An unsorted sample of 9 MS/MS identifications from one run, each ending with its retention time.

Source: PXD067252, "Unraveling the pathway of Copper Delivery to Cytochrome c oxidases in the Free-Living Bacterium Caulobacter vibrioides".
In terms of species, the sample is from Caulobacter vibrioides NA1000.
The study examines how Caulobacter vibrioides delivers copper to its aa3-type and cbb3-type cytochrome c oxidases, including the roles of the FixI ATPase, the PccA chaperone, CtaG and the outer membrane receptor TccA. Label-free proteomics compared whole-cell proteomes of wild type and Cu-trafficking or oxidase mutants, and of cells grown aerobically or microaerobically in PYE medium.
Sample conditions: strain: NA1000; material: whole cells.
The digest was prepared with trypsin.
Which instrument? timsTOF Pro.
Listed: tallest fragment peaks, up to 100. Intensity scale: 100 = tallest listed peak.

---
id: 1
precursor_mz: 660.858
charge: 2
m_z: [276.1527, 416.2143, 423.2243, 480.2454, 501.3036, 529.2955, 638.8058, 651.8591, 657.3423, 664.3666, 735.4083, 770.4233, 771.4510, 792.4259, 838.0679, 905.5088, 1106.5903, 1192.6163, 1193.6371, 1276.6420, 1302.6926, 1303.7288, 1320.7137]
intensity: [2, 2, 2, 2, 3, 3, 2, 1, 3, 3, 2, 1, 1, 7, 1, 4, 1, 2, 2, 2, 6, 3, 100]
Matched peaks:
* 276.1527 = y2
* 423.2243 = y3
* 480.2454 = y4
* 664.3666 = y6
* 735.4083 = y7
* 792.4259 = y8
* 905.5088 = y9
* 1192.6163 = y12
* 416.2143 = b4
* 529.2955 = b5
* 501.3036 = a5
* 651.8591 = parent-H2O^2+
* 1320.7137 = parent
Putative peptide: KSAELGALAGFEK
Certainty: 0.99
Eluted at 32.7 min

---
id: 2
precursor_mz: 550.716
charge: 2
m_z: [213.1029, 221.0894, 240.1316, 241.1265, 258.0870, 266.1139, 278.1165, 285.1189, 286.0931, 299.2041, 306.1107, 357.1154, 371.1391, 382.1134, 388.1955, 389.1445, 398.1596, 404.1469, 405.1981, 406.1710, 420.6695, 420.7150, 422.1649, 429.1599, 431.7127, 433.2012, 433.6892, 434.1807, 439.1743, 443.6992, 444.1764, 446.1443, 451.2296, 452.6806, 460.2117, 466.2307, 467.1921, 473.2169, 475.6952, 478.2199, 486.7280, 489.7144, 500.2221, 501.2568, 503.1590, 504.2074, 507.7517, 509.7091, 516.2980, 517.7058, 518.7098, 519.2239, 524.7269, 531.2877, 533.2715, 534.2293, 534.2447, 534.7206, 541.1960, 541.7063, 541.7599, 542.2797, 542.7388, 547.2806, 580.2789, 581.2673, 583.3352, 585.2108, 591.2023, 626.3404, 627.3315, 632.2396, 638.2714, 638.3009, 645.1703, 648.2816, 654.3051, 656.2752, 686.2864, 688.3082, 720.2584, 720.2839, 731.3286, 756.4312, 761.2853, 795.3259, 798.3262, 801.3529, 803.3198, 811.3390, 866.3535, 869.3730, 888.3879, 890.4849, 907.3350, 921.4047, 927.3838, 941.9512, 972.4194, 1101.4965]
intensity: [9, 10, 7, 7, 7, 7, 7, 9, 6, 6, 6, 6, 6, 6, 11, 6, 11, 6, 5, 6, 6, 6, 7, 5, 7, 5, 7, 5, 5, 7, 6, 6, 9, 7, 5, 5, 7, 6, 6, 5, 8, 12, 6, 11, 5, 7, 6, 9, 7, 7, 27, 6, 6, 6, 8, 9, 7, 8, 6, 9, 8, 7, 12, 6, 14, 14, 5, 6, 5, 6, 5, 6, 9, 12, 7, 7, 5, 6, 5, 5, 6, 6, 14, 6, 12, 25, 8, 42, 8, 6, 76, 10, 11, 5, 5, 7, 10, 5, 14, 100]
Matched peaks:
* 405.1981 = y3
* 534.2447 = y4
* 648.2816 = y5
* 795.3259 = y6
* 398.1596 = y6^2+
* 866.3535 = y7
* 433.6892 = y7^2+
* 306.1107 = b3
* 278.1165 = a3
* 541.7063 = parent-H2O^2+
Putative peptide: SM[Oxidation]AM[Oxidation]NEEEK
Certainty: 0.99
Eluted at 15.7 min

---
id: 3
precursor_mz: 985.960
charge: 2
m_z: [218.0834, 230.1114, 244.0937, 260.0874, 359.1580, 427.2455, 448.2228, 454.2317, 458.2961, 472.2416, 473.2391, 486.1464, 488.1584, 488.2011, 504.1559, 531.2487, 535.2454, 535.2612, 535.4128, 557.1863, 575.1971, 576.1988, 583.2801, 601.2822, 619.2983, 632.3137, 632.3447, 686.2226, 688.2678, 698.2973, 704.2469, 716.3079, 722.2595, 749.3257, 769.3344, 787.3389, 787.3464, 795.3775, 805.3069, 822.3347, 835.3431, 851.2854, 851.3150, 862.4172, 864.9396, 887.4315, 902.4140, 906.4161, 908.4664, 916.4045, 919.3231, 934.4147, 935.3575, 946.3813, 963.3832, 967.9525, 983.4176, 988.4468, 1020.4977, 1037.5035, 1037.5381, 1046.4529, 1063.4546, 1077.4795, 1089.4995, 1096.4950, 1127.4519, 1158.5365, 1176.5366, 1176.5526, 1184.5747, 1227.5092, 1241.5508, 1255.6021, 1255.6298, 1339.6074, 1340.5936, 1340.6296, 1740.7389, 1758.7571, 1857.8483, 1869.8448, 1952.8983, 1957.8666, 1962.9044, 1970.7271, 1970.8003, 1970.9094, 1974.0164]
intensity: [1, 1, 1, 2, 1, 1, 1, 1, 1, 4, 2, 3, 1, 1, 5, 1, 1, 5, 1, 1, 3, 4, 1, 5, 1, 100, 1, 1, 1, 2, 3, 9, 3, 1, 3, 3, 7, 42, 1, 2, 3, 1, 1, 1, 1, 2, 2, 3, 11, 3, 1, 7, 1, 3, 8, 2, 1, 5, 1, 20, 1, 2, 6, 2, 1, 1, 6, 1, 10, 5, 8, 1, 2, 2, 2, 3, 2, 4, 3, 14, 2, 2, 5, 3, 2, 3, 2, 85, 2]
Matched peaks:
* 535.2612 = y4
* 632.3137 = y5
* 795.3775 = y6
* 908.4664 = y7
* 1037.5035 = y8
* 1184.5747 = y9
* 1255.6021 = y10
* 1758.7571 = y15
* 472.2416 = b5
* 601.2822 = b6
* 716.3079 = b7
* 787.3464 = b8
* 934.4147 = b9
* 1063.4546 = b10
* 1176.5366 = b11
* 1339.6074 = b12
* 619.2983 = y10-H2O^2+
* 1740.7389 = y15-H2O
* 454.2317 = b5-H2O
* 698.2973 = b7-H2O
* 769.3344 = b8-H2O
* 916.4045 = b9-H2O
* 1158.5365 = b11-H2O
* 906.4161 = a9
* 1970.9094 = parent
* 260.0874 = internal-SGD
* 359.1580 = internal-VSGD
Putative peptide: LVSGDEDAFELYPSWSR
Certainty: 0.99
Eluted at 41.1 min

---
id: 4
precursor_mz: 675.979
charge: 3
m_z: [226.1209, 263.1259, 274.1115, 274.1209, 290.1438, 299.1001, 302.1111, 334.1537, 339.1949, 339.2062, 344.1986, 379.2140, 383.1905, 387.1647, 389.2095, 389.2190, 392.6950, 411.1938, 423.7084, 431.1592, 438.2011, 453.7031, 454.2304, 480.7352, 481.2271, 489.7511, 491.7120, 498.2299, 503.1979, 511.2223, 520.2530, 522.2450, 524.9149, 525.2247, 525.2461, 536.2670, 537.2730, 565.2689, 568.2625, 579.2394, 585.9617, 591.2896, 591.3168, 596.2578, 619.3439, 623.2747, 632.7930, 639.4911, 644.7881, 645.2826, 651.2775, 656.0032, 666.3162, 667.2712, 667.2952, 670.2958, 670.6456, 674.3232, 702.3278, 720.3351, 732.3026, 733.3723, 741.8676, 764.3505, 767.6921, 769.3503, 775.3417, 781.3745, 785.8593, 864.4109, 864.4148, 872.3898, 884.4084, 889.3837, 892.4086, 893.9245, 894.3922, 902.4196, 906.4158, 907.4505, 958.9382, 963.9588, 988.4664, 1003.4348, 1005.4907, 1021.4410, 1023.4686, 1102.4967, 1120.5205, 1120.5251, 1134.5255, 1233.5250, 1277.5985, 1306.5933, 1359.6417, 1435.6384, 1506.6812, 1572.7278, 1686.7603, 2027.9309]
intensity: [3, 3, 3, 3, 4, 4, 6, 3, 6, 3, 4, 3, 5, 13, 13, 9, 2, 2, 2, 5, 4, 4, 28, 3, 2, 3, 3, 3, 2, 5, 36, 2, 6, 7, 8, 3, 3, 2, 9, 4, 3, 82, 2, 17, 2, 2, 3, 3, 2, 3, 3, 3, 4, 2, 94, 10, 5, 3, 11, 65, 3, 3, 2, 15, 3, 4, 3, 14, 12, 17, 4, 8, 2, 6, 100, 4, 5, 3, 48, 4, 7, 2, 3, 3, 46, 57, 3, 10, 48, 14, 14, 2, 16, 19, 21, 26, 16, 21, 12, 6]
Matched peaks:
* 290.1438 = y2
* 389.2190 = y3
* 520.2530 = y4
* 591.2896 = y5
* 720.3351 = y6
* 906.4158 = y7
* 453.7031 = y7^2+
* 1021.4410 = y8
* 511.2223 = y8^2+
* 1134.5255 = y9
* 1359.6417 = y11
* 525.2247 = b4
* 596.2578 = b5
* 667.2952 = b6
* 334.1537 = b6^2+
* 764.3505 = b7
* 892.4086 = b8
* 1005.4907 = b9
* 1120.5205 = b10
* 1306.5933 = b11
* 1435.6384 = b12
* 1506.6812 = b13
* 702.3278 = y6-H2O
* 889.3837 = y7-NH3
* 1003.4348 = y8-H2O
* 623.2747 = y10-NH3^2+
* 579.2394 = b5-NH3
* 438.2011 = b8-NH3^2+
* 988.4664 = b9-NH3
* 1102.4967 = b10-H2O
* 644.7881 = b11-H2O^2+
* 645.2826 = b11-NH3^2+
* 568.2625 = a5
* 864.4148 = a8
* 670.2958 = parent-NH3^3+
* 274.1209 = internal-DW-CO
* 302.1111 = internal-DW
* 387.1647 = internal-WEA
* 431.1592 = internal-DWE
* 454.2304 = internal-PQID
* 769.3503 = internal-PQIDWE
Putative peptide: C[Carbamidomethyl]QVHAAPQIDWEAMVDR
Certainty: 0.99
Eluted at 37.9 min

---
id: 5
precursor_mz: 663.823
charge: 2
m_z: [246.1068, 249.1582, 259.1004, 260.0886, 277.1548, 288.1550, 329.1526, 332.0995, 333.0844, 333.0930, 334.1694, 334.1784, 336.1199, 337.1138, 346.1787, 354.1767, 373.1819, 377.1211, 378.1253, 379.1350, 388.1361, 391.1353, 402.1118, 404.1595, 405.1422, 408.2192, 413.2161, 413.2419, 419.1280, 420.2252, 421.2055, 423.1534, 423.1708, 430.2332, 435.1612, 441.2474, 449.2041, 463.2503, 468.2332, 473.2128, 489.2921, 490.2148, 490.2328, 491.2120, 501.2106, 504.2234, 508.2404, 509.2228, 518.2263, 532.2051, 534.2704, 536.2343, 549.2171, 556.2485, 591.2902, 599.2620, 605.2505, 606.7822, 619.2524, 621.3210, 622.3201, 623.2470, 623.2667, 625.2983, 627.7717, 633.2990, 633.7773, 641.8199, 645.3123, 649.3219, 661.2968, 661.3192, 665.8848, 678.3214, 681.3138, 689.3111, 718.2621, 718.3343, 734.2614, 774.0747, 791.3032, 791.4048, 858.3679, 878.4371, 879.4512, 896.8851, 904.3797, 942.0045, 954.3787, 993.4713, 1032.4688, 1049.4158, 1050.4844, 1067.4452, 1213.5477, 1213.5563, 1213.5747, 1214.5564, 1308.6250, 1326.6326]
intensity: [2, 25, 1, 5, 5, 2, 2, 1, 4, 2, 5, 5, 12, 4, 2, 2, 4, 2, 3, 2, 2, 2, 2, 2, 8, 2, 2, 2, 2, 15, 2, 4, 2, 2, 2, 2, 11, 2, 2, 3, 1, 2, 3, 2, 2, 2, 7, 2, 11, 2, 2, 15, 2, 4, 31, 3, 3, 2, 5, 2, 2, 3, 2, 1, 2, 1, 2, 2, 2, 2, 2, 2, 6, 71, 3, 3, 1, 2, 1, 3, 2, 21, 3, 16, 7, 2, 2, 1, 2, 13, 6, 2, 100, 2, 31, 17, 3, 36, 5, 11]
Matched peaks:
* 420.2252 = y3
* 534.2704 = y4
* 591.2902 = y5
* 678.3214 = y6
* 791.4048 = y7
* 878.4371 = y8
* 993.4713 = y9
* 1050.4844 = y10
* 1213.5477 = y11
* 277.1548 = b2
* 334.1784 = b3
* 449.2041 = b4
* 536.2343 = b5
* 649.3219 = b6
* 1067.4452 = b10
* 661.2968 = y6-NH3
* 1032.4688 = y10-H2O
* 518.2263 = b5-H2O
* 718.3343 = b7-H2O
* 249.1582 = a2
* 421.2055 = a4
* 508.2404 = a5
* 621.3210 = a6
* 1326.6326 = parent
* 260.0886 = internal-GDS
* 288.1550 = internal-SIS
* 332.0995 = internal-GNC[Carbamidomethyl]
* 336.1199 = internal-YGD
* 423.1534 = internal-YGDS
* 1214.5564 = y11 isotope
Putative peptide: IYGDSISGNC[Carbamidomethyl]LK
Certainty: 0.99
Eluted at 27.2 min

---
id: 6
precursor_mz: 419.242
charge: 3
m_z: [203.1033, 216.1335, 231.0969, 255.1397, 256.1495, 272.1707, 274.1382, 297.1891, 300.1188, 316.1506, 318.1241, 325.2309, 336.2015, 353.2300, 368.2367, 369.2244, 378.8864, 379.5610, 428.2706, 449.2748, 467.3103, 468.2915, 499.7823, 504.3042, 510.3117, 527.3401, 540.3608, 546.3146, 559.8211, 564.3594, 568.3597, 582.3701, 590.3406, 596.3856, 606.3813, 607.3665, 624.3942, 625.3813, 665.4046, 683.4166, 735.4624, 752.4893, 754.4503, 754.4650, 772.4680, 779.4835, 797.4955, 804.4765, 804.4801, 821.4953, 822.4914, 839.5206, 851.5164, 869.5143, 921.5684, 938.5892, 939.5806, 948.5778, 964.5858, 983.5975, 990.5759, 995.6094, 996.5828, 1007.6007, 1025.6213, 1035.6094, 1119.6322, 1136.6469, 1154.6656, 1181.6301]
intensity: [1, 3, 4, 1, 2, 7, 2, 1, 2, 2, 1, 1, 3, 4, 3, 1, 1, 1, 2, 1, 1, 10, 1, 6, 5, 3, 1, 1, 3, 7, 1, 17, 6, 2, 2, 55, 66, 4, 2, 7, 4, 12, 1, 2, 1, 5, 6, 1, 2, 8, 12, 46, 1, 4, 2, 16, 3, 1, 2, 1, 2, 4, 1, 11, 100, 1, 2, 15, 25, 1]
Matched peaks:
* 272.1707 = y2
* 428.2706 = y3
* 527.3401 = y4
* 624.3942 = y5
* 752.4893 = y6
* 839.5206 = y7
* 938.5892 = y8
* 1025.6213 = y9
* 1154.6656 = y10
* 231.0969 = b2
* 510.3117 = y4-NH3
* 607.3665 = y5-NH3
* 735.4624 = y6-NH3
* 368.2367 = y6-NH3^2+
* 822.4914 = y7-NH3
* 921.5684 = y8-NH3
* 1007.6007 = y9-H2O
* 504.3042 = y9-H2O^2+
* 1136.6469 = y10-H2O
* 300.1188 = b3-H2O
* 203.1033 = a2
* 216.1335 = internal-SK
* 274.1382 = internal-SVS
* 316.1506 = internal-ESV
* 353.2300 = internal-PVR
Putative peptide: TESVSKPVRPR
Certainty: 0.99
Eluted at 13.2 min

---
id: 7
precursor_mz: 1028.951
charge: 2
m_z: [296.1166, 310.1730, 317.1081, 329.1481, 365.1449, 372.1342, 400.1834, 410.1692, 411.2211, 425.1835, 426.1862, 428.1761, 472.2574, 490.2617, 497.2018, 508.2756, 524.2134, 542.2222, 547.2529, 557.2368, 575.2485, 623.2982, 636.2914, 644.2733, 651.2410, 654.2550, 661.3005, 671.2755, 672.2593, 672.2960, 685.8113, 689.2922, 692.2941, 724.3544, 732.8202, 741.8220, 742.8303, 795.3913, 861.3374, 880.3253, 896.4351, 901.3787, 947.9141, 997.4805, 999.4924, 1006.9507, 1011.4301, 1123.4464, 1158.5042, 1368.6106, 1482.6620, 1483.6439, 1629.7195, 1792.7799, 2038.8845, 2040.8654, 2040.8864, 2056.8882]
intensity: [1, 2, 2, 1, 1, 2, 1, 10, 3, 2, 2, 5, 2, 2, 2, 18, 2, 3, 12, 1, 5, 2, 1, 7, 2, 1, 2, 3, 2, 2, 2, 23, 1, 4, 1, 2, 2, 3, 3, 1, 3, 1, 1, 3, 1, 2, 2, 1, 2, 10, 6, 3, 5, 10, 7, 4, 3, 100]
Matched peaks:
* 310.1730 = y2
* 411.2211 = y3
* 508.2756 = y4
* 623.2982 = y5
* 724.3544 = y6
* 795.3913 = y7
* 896.4351 = y8
* 997.4805 = y9
* 636.2914 = y11^2+
* 1368.6106 = y12
* 1482.6620 = y13
* 741.8220 = y13^2+
* 1629.7195 = y14
* 1792.7799 = y15
* 428.1761 = b3
* 575.2485 = b4
* 689.2922 = b5
* 490.2617 = y4-H2O
* 732.8202 = y13-H2O^2+
* 410.1692 = b3-H2O
* 557.2368 = b4-H2O
* 671.2755 = b5-H2O
* 672.2593 = b5-NH3
* 400.1834 = a3
* 547.2529 = a4
* 661.3005 = a5
* 2056.8882 = parent
* 372.1342 = internal-PNC[Carbamidomethyl]
* 425.1835 = internal-YFN
Putative peptide: YTYFNPNC[Carbamidomethyl]TTATDPTYK
Certainty: 0.99
Eluted at 31.8 min

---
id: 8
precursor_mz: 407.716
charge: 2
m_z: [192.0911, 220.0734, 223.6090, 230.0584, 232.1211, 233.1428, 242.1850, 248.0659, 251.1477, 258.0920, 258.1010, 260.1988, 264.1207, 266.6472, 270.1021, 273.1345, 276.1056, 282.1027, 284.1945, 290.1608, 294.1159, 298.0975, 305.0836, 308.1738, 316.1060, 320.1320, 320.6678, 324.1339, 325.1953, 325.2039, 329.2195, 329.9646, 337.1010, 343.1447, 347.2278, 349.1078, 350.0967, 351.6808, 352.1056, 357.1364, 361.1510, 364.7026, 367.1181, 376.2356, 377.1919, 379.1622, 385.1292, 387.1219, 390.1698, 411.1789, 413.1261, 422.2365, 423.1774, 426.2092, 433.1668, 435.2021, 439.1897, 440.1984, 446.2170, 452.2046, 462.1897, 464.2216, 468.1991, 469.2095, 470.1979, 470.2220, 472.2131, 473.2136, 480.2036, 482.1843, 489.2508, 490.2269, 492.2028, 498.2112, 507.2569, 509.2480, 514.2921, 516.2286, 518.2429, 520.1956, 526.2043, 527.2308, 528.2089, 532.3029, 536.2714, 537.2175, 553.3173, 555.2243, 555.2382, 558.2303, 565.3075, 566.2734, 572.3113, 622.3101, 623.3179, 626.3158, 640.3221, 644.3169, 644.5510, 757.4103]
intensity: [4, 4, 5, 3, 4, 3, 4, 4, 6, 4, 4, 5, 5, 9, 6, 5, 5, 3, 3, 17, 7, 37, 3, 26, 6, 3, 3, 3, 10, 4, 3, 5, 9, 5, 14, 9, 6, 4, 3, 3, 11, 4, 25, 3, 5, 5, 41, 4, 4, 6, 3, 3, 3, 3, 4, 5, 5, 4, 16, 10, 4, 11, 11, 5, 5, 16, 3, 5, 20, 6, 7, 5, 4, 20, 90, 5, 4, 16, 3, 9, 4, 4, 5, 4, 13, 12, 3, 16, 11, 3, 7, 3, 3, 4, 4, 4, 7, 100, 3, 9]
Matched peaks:
* 260.1988 = y2
* 347.2278 = y3
* 507.2569 = y4
* 644.3169 = y5
* 757.4103 = y6
* 308.1738 = b3
* 468.1991 = b4
* 555.2382 = b5
* 242.1850 = y2-H2O
* 329.2195 = y3-H2O
* 489.2508 = y4-H2O
* 490.2269 = y4-NH3
* 626.3158 = y5-H2O
* 290.1608 = b3-H2O
* 537.2175 = b5-H2O
* 367.1181 = internal-HC[Carbamidomethyl]S-H2O
* 385.1292 = internal-HC[Carbamidomethyl]S
* 411.1789 = internal-LHC[Carbamidomethyl]
* 498.2112 = internal-LHC[Carbamidomethyl]S
Putative peptide: GLHC[Carbamidomethyl]SLK
Certainty: 0.99
Eluted at 14.2 min

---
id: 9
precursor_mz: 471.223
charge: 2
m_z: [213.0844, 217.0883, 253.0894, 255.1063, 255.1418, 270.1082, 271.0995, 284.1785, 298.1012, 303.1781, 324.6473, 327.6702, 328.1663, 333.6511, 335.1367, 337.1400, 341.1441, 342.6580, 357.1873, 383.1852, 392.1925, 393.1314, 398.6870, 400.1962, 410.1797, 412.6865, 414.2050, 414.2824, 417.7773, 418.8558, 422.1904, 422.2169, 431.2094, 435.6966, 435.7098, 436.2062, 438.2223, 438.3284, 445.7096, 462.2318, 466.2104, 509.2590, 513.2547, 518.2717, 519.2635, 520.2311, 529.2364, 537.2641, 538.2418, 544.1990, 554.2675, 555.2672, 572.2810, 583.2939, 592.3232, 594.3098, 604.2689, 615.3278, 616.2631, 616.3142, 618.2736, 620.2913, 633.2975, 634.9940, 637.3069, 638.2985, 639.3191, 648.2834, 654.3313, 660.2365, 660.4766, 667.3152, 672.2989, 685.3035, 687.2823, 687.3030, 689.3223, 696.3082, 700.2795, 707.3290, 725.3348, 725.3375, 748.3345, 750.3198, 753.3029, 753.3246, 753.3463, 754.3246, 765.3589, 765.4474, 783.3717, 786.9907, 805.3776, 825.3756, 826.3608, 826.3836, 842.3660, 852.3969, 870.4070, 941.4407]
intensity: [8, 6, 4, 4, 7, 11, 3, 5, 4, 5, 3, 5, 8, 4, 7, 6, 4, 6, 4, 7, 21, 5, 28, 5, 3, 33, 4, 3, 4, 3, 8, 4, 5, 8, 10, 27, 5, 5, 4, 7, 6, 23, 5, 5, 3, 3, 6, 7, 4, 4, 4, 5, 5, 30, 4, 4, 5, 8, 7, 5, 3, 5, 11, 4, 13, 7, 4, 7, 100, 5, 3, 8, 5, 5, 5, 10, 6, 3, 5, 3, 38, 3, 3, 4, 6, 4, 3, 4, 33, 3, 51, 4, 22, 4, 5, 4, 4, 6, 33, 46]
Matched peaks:
* 255.1418 = y2
* 583.2939 = y5
* 654.3313 = y6
* 327.6702 = y6^2+
* 783.3717 = y7
* 392.1925 = y7^2+
* 870.4070 = y8
* 435.7098 = y8^2+
* 572.2810 = b6
* 687.3030 = b7
* 412.6865 = b8^2+
* 637.3069 = y6-NH3
* 765.3589 = y7-H2O
* 383.1852 = y7-H2O^2+
* 852.3969 = y8-H2O
* 270.1082 = b3-H2O
* 341.1441 = b4-H2O
* 554.2675 = b6-H2O
* 941.4407 = parent
* 400.1962 = internal-AGRD
Putative peptide: ASEAGRDHV
Certainty: 0.99
Eluted at 9.6 min